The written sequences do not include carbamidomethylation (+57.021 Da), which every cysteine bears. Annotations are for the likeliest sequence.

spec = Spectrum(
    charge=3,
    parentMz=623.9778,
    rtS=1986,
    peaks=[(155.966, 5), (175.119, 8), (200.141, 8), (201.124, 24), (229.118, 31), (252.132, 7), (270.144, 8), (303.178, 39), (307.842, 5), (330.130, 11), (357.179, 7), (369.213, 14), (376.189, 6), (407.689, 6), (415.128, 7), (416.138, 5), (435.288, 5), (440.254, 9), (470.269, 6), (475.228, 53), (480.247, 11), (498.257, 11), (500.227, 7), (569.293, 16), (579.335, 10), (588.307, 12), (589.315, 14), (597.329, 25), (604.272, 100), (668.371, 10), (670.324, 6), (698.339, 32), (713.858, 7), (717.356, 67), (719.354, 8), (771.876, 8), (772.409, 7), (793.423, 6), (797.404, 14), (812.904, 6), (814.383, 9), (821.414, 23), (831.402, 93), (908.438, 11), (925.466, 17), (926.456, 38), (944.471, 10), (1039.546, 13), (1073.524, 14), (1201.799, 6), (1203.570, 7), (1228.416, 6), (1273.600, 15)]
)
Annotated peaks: 175.119: y1 | 303.178: y2 | 475.228: y4 | 604.272: y5 | 717.356: y6 | 831.402: y7 | 944.471: y8 | 1073.524: y9 | 1273.600: y11 | 821.414: y15++ | 229.118: b2 | 498.257: b5 | 597.329: b6 | 668.371: b7 | 797.404: b8 | 926.456: b9 | 1039.546: b10 | 814.383: y7-NH3 | 407.689: y7-NH3++ | 713.858: y13-NH3++ | 812.904: y15-NH3++ | 480.247: b5-H2O | 908.438: b9-H2O | 201.124: a2 | 270.144: PTA internal | 330.130: AEE internal | 357.179: EIN internal | 369.213: PTAV internal | 440.254: PTAVA internal | 569.293: PTAVAE internal
Candidate: VEPTAVAEEINIEGDQR [confident, 99%]
Chemical formula: C78H128N22O31 | Calculated mass: 1868.9116 Da | Organism: Ferrimicrobium acidiphilum | Stretches of unproven order: V1-E2, P3-A5, G14-D15

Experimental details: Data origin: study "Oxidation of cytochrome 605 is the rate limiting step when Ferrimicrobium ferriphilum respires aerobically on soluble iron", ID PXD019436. The sample comes from Ferrimicrobium acidiphilum DSM 19497. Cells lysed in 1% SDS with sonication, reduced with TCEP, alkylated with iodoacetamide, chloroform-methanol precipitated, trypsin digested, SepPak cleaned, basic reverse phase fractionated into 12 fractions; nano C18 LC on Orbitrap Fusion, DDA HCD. The sample: strain: DSM 19497; material: cells. Proteolytic enzyme: trypsin. The instrument in this experiment was Orbitrap Fusion; ions were fragmented by HCD.